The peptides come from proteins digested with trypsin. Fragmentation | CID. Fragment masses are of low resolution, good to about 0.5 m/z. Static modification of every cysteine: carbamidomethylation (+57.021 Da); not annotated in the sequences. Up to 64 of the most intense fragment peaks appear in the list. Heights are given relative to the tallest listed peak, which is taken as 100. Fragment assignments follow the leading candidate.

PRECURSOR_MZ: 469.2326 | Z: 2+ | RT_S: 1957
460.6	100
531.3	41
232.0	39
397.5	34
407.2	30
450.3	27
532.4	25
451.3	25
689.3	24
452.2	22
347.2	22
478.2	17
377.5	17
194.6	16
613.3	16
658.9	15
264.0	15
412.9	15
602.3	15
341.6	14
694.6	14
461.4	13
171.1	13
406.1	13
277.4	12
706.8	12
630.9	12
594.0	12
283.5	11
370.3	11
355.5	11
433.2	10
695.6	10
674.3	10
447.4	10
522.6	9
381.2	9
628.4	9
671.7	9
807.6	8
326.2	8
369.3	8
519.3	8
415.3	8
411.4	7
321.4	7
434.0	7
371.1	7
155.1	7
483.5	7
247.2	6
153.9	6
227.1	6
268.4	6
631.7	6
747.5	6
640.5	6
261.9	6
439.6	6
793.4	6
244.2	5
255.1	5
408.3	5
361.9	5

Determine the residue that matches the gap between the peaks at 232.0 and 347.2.
The separation is 115.2, consistent with aspartate (D) at residue mass 115.0.

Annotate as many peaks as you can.
y(2) (232.0), b(2) (244.2), y(3) (347.2), b(3) (407.2), b(3)+i (408.3), precursor-H2O^2 (460.6), b(4) (478.2), y(5) (531.3)

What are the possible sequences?
1. WGYALDGR 0.99

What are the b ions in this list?
b2, b3 and b4.

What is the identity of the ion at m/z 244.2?
The peak at m/z 244.2 is assigned to b(2), which represents the first 2 residues (WG), charge 1+.

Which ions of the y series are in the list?
y2, y3 and y5.

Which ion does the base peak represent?
m/z 460.6: precursor-H2O^2, the whole peptide after loss of water.